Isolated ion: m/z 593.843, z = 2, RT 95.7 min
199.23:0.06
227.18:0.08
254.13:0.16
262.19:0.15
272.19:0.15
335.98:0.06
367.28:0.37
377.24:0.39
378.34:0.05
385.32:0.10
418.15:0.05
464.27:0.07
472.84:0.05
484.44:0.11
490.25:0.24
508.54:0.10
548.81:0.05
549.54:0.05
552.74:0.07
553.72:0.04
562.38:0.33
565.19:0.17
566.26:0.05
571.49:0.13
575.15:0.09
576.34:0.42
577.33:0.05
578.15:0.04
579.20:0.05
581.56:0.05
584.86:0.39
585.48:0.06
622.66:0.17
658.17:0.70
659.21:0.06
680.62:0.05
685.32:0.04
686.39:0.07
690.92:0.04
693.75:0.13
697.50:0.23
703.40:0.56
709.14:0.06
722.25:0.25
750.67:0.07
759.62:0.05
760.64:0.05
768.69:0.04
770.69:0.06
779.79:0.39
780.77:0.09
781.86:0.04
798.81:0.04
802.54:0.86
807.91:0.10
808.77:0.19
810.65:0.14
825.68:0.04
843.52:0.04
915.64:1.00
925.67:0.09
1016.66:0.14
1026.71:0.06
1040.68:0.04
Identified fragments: y2 = 262.19, y3 = 377.24, y4 = 490.25, y6 = 703.40, y7 = 802.54, y8 = 915.64, y9 = 1016.66, b2 = 272.19, b3 = 385.32, b4 = 484.44, b6 = 697.50, b7 = 810.65, b8 = 925.67, y6-NH3 = 686.39, b2-H2O = 254.13, b3-H2O = 367.28, prec-H2O 2+ = 584.86, y3 isotope = 378.34
Leading candidate: [Carbamidomethyl]-LTIVNVIDSR
Confidence: 0.60
Alternatives: something unlisted [0.40]
Neutral mass: 1185.671 Da

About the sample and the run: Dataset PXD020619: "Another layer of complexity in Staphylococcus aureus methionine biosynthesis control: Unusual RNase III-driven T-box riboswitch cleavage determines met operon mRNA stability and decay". The sample was obtained from Staphylococcus aureus subsp. aureus str. Newman. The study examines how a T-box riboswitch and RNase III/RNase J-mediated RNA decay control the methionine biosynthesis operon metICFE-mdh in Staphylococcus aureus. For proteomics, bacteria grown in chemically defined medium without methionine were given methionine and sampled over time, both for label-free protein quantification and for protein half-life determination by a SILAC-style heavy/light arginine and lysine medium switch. The sample: strain: Newman; material: cells; medium: chemically defined medium without methionine; treatment: methionine addition after methionine deprivation; dose: 10 mM methionine; time: 240 min after methionine addition; method: Orbitrap Elite, label-free. Cleavage enzyme: trypsin. The fragments were produced by CID. Fragment m/z values are accurate only to about 0.5.